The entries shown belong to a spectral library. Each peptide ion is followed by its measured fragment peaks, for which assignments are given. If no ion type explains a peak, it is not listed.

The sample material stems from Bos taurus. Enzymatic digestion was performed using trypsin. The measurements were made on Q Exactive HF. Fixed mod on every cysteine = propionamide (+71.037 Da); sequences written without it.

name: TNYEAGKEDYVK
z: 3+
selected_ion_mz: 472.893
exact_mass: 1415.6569
101.072/18 internal AG-CO,102.055/23 imm. E,129.066/34 internal AG,129.102/89 y1-H2O,130.086/36 y1-NH3,136.076/99 imm. Y,147.113/100 y1,186.124/16 internal GK,
188.103/11 a2,198.088/12 b2-H2O,199.070/16 b2-NH3,216.098/44 b2,246.182/20 y2,250.118/21 internal NY-CO,265.119/37 internal YE-CO,278.113/19 internal NY,
293.112/27 internal YE,362.139/13 b3-NH3,409.244/20 y3,419.717/23 y7++,455.235/78 y8++,510.754/31 y9-H2O++,601.290/57 y10++,649.805/34 y11-NH3++,
653.313/32 y5,658.315/39 y11++,838.433/33 y7,909.472/49 y8,1038.508/27 y9
END
Assignment confidence: 99%

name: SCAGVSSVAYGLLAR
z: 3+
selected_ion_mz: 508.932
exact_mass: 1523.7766
136.076/100 imm. Y,175.118/42 y1,246.156/27 y2,262.086/10 b2,334.176/7 internal VAY,359.240/18 y3,405.213/8 internal AYGL,471.202/8 b5-H2O,
472.322/10 y4,489.211/19 b5,529.348/95 y5,558.232/9 b6-H2O,645.266/12 b7-H2O,663.276/12 b7,692.407/81 y6,744.333/7 b8-H2O,
763.443/52 y7
END
Assignment confidence: 99%